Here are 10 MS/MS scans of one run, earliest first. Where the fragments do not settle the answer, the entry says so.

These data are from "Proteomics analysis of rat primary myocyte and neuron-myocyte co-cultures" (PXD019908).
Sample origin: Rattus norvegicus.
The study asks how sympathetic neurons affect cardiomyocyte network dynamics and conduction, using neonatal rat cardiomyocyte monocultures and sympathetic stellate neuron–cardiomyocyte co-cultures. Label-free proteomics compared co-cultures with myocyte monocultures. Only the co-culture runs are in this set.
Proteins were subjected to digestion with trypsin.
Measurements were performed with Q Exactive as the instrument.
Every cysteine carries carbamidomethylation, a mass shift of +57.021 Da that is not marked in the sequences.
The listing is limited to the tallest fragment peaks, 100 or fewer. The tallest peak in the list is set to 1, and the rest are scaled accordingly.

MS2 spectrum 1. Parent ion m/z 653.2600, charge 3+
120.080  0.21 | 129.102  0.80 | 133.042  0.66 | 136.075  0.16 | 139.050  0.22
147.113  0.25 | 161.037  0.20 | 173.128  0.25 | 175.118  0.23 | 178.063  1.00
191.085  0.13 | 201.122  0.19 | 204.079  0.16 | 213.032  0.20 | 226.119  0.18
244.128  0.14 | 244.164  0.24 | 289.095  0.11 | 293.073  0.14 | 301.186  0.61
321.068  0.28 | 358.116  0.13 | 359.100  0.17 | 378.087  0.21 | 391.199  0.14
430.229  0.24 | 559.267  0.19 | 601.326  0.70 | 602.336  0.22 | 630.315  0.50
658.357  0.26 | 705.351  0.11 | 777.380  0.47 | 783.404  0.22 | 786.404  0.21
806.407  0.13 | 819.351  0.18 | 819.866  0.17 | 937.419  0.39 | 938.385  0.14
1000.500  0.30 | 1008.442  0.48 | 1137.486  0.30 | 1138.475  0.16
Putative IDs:
1) CCAADDKEACFAEEGPK	0.75
Fragment ions: 120.08 (F immonium) | 129.10 (y1-H2O) | 133.04 (a1) | 147.11 (y1) | 244.13 (internal DK) | 244.16 (y2) | 293.07 (a2) | 301.19 (y3) | 321.07 (b2) | 430.23 (y4) | 559.27 (y5) | 630.32 (y6) | 777.38 (y7) | 819.35 (y15^2+) | 937.42 (y8) | 1008.44 (y9) | 1137.49 (y10)

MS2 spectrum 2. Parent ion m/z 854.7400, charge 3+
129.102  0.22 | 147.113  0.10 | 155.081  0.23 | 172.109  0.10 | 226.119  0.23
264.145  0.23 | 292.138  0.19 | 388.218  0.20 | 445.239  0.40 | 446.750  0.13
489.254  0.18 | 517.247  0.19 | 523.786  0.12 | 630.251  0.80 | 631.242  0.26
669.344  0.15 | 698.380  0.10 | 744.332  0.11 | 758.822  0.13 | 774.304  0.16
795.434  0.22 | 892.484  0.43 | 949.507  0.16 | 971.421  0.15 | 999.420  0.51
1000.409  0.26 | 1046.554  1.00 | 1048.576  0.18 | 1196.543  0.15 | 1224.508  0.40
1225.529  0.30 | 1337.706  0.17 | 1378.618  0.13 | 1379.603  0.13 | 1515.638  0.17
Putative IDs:
1) GDRGEN[Deamidated]GSPGAPGAPGHPGPPGPVGPSGK via the M+1 peak	0.90
Modifications: deamidation on N6 | Organism: Rattus norvegicus
Fragment ions: 129.10 (y1-H2O) | 147.11 (y1) | 155.08 (internal PG) | 226.12 (internal PGA) | 264.15 (y6-NH3^2+) | 292.14 (internal PGH) | 388.22 (y4) | 445.24 (y5) | 446.75 (y10^2+) | 517.25 (internal PGAPGH) | 523.79 (y12^2+) | 630.25 (b6) | 669.34 (y15^2+) | 698.38 (y8) | 774.30 (b8) | 795.43 (y9) | 892.48 (y10) | 949.51 (y11) | 971.42 (a11) | 999.42 (b11) | 1046.55 (y12) | 1224.51 (b14) | 1337.71 (y15) | 1378.62 (b16) | 1515.64 (b17)

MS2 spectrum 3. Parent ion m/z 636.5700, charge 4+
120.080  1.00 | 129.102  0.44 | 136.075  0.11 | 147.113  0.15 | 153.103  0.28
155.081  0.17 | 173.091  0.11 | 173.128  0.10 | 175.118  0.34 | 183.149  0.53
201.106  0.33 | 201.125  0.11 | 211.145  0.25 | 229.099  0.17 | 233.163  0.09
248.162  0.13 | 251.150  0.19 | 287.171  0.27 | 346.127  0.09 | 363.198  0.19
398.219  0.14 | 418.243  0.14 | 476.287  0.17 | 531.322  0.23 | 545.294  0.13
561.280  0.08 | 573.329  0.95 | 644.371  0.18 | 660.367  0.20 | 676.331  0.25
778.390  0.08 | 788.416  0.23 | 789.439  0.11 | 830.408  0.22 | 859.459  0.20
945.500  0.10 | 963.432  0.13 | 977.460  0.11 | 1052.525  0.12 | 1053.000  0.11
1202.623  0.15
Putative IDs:
1) LPPMSEELSDKIDDLAQEIKDR via the M+1 peak	0.90
Modifications: none
Fragment ions: 175.12 (y1) | 183.15 (a2) | 211.15 (b2) | 346.13 (internal SEE) | 363.20 (y9^3+) | 418.24 (y3) | 531.32 (y4) | 660.37 (y5) | 788.42 (y6) | 859.46 (y7) | 1052.53 (y18^2+) | 1202.62 (y10)

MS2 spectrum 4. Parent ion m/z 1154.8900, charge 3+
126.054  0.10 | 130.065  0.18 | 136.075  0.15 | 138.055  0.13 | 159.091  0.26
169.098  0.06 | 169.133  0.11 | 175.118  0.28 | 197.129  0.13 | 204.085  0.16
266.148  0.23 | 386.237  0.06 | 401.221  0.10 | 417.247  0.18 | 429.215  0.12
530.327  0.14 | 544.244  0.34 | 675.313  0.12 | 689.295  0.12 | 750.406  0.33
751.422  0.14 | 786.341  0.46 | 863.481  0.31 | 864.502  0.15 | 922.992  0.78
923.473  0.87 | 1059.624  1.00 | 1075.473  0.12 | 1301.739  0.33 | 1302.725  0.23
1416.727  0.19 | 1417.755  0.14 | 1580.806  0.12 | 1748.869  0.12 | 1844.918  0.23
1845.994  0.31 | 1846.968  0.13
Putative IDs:
1) ISNVGEDSCIVQWEPPAYDGGQPVLGYILER via the M+1 peak	0.80
Fragment ions: 136.08 (Y immonium) | 159.09 (W immonium) | 169.10 (internal PA) | 169.13 (internal PV-CO) | 175.12 (y1) | 197.13 (internal PV) | 266.15 (internal PPA) | 417.25 (y3) | 429.22 (internal PPAY) | 530.33 (y4) | 750.41 (y6) | 922.99 (y17^2+) | 1059.62 (y9) | 1075.47 (b10) | 1301.74 (y12) | 1416.73 (y13) | 1844.92 (y17)

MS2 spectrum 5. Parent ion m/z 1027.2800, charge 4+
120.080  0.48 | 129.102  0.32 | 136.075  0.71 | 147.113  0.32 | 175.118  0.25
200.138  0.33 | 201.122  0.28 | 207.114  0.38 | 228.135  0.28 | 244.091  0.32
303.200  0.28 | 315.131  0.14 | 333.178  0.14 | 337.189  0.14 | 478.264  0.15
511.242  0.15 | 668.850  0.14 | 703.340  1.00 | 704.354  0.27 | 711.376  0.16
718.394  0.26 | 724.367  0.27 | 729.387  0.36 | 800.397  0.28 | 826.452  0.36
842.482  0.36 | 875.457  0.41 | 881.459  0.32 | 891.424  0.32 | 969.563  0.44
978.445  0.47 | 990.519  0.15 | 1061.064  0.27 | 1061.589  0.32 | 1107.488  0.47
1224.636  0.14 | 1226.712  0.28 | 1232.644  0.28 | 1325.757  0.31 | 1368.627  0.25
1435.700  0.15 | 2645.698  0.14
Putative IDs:
1) SFQGPVLIGSSQGGVN[Deamidated]IEDVAAENPEAIVKEPVDIIEGVK	0.30
2) SFQGPVLIGSSQGGVNIEDVAAENPEAIVKEPVDIIEGVK via the M+1 peak	0.20
3) SFQGPVLIGSSQ[Deamidated]GGVNIEDVAAENPEAIVKEPVDIIEGVK	0.10
The 1 Da shift has two readings: isotope or deamidation.
Fragment ions, assuming the first: 120.08 (F immonium) | 129.10 (y1-H2O) | 147.11 (y1) | 207.11 (a2) | 303.20 (y3) | 315.13 (internal AEN) | 711.38 (b7-H2O) | 729.39 (b7) | 842.48 (b8) | 969.56 (y9) | 1061.06 (y20^2+) | 1226.71 (y11) | 1232.64 (y23^2+) | 1325.76 (y12)

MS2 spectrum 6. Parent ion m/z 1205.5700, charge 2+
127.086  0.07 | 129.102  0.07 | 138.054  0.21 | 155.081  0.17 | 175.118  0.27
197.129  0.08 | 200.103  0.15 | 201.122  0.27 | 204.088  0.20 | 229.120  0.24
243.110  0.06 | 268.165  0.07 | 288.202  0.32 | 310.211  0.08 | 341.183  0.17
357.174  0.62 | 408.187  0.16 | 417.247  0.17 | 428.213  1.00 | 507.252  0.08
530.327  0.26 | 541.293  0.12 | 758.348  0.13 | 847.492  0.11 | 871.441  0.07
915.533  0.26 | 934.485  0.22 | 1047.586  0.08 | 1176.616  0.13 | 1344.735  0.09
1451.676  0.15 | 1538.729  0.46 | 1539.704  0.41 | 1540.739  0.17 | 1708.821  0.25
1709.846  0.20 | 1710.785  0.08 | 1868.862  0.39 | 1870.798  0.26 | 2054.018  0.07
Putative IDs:
1) DLQAICGLSCDELSSMVLELR via the M+1 peak	0.99
Modifications: only the fixed ones | Organism: Rattus norvegicus
Fragment ions: 175.12 (y1) | 200.10 (internal QA) | 201.12 (a2) | 229.12 (b2) | 288.20 (y2) | 357.17 (b3) | 417.25 (y3) | 428.21 (b4) | 530.33 (y4) | 541.29 (b5) | 758.35 (b7) | 871.44 (b8) | 934.49 (y8) | 1047.59 (y9) | 1176.62 (y10) | 1451.68 (y12) | 1538.73 (y13) | 1708.82 (y15) | 1868.86 (y16)

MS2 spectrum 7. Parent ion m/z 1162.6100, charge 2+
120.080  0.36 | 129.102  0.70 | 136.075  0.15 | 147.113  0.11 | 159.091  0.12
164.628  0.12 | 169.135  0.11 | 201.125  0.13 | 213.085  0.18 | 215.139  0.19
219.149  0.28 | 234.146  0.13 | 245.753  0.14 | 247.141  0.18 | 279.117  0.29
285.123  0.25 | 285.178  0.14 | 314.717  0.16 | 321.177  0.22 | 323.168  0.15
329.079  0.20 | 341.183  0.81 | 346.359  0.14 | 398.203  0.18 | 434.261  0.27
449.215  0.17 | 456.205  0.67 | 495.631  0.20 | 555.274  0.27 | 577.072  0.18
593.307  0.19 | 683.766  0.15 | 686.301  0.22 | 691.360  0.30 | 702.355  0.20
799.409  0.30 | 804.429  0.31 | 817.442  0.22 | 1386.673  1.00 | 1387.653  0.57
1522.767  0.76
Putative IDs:
1) VFPDKDVMLNAAFALAADISSK via the M+1 peak	0.85
Modifications: none | Organism: Rattus norvegicus
Fragment ions: 120.08 (F immonium) | 129.10 (y1-H2O) | 147.11 (y1) | 219.15 (a2) | 234.15 (y2) | 247.14 (b2) | 321.18 (y3) | 341.18 (internal PDK) | 434.26 (y4) | 456.21 (internal PDKD) | 555.27 (internal PDKDV) | 691.36 (y7) | 702.36 (b6) | 1522.77 (y15)

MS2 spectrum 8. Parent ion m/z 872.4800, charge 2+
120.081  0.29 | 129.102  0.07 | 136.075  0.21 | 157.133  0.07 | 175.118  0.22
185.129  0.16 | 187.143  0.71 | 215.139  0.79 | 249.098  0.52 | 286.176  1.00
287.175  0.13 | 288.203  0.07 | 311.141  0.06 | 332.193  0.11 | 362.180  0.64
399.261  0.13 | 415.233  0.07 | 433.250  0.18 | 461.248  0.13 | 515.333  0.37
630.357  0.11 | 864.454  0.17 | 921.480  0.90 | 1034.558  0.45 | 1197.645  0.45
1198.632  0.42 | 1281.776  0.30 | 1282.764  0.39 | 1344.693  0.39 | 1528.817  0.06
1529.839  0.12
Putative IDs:
1) TIALFYLGSFDNIIR via the M+1 peak	0.99
Modifications: none | Organism: Rattus norvegicus
Fragment ions: 120.08 (F immonium) | 136.08 (Y immonium) | 157.13 (internal IA-CO) | 175.12 (y1) | 185.13 (internal IA) | 187.14 (a2) | 215.14 (b2) | 286.18 (b3) | 288.20 (y2) | 311.14 (internal FY) | 399.26 (b4) | 461.25 (y8^2+) | 515.33 (y4) | 630.36 (y5) | 864.45 (y7) | 921.48 (y8) | 1034.56 (y9) | 1344.69 (y11) | 1528.82 (y13)

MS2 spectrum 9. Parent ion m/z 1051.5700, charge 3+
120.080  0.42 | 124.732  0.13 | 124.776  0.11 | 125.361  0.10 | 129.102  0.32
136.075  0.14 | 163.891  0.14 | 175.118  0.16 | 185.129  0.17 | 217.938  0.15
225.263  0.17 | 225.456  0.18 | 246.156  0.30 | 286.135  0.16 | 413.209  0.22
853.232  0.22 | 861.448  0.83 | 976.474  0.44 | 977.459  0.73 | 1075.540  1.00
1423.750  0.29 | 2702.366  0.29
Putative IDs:
1) LANQFALYKPVTDLFLQLVDSGKVDEAR via the M+2 peak	0.55
Fragment ions: 120.08 (F immonium) | 136.08 (Y immonium) | 175.12 (y1) | 185.13 (b2) | 246.16 (y2) | 861.45 (y8) | 976.47 (y9) | 1075.54 (y10)

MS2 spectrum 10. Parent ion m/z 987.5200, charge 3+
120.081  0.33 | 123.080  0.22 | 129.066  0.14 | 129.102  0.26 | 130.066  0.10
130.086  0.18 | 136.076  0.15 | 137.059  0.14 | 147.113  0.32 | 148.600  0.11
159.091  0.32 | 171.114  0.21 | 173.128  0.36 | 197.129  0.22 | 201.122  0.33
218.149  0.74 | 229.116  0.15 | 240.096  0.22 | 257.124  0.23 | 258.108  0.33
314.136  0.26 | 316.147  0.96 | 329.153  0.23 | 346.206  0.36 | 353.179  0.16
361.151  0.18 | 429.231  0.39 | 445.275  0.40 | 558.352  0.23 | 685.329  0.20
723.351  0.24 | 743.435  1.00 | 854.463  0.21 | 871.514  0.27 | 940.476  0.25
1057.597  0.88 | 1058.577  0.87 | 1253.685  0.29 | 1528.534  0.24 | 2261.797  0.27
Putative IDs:
1) TVDLLCSIFPSEVAQQLWQGQIVQAK via the M+2 peak	0.85
Modifications: only the fixed ones
Fragment ions: 120.08 (F immonium) | 129.10 (y1-H2O) | 130.09 (y1-NH3) | 147.11 (y1) | 159.09 (W immonium) | 173.13 (a2) | 201.12 (b2) | 218.15 (y2) | 229.12 (internal DL) | 257.12 (internal QQ) | 314.14 (internal PSE) | 316.15 (b3) | 346.21 (y3) | 361.15 (internal LCS) | 429.23 (b4) | 445.28 (y4) | 558.35 (y5) | 743.44 (y7) | 854.46 (y8-NH3)